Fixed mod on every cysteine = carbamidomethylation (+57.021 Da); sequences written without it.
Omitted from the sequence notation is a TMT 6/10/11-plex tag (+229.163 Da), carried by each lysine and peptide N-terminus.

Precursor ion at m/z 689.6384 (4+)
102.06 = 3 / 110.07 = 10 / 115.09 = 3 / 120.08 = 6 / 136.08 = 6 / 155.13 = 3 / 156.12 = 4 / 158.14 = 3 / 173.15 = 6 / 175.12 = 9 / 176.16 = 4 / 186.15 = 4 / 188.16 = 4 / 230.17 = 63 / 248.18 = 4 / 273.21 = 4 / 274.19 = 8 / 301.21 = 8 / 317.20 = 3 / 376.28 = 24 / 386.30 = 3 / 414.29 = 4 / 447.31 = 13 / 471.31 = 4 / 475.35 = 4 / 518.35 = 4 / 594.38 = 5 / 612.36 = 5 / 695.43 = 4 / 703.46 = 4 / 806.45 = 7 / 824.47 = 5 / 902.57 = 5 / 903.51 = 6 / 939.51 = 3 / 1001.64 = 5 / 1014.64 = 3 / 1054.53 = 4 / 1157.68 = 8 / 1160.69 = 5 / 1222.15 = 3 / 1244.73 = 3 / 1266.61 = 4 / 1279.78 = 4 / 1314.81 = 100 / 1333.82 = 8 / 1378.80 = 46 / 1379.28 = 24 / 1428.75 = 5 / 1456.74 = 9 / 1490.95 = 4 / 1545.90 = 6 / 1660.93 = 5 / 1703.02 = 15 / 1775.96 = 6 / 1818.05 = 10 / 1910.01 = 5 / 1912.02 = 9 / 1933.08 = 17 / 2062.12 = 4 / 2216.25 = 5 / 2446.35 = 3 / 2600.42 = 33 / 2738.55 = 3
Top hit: SVKEVMKPDDDETFAK (90%)
Formula: C111[13C]16H207N23[15N]4O37S
Mass error: -1.5 ppm
Cleavages seen: 11 of 15
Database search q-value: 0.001
Taxon: Homo sapiens
Peak annotations:
102.06 = 3 "E immonium" / 110.07 = 10 "?" / 115.09 = 3 "?" / 120.08 = 6 "F immonium" / 136.08 = 6 "?" / 155.13 = 3 "?" / 156.12 = 4 "?" / 158.14 = 3 "?" / 173.15 = 6 "?" / 175.12 = 9 "?" / 176.16 = 4 "?" / 186.15 = 4 "?" / 188.16 = 4 "?" / 230.17 = 63 "tag ion" / 248.18 = 4 "?" / 273.21 = 4 "?" / 274.19 = 8 "?" / 301.21 = 8 "?" / 317.20 = 3 "b1" / 376.28 = 24 "y1" / 386.30 = 3 "?" / 414.29 = 4 "?" / 447.31 = 13 "y2" / 471.31 = 4 "?" / 475.35 = 4 "?" / 518.35 = 4 "?" / 594.38 = 5 "y3" / 612.36 = 5 "?" / 695.43 = 4 "y4" / 703.46 = 4 "?" / 806.45 = 7 "?" / 824.47 = 5 "y5" / 902.57 = 5 "b4" / 903.51 = 6 "?" / 939.51 = 3 "y6" / 1001.64 = 5 "b5" / 1014.64 = 3 "?" / 1054.53 = 4 "y7" / 1157.68 = 8 "?" / 1160.69 = 5 "?" / 1222.15 = 3 "?" / 1244.73 = 3 "?" / 1266.61 = 4 "y9" / 1279.78 = 4 "?" / 1314.81 = 100 "?" / 1333.82 = 8 "?" / 1378.80 = 46 "?" / 1379.28 = 24 "?" / 1428.75 = 5 "?" / 1456.74 = 9 "?" / 1490.95 = 4 "?" / 1545.90 = 6 "?" / 1660.93 = 5 "?" / 1703.02 = 15 "?" / 1775.96 = 6 "?" / 1818.05 = 10 "?" / 1910.01 = 5 "?" / 1912.02 = 9 "?" / 1933.08 = 17 "?" / 2062.12 = 4 "?" / 2216.25 = 5 "?" / 2446.35 = 3 "?" / 2600.42 = 33 "?" / 2738.55 = 3 "?"

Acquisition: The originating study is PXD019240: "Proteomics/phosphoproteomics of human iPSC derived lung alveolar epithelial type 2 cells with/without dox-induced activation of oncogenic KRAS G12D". The specimen is from Homo sapiens. Sample details: strain: iPSC line with NKX2-1 GFP and SFTPC tdTomato reporters; material: iPSC-derived alveolar epithelial type 2 cells; genotype: doxycycline-inducible KRAS G12D in AAVS1; extract: whole proteome; tmt mix: doxycycline vs vehicle. Digestion: trypsin. Instrument used: Q Exactive HF-X. Charge deconvolution was applied to those fragments whose charge was readable.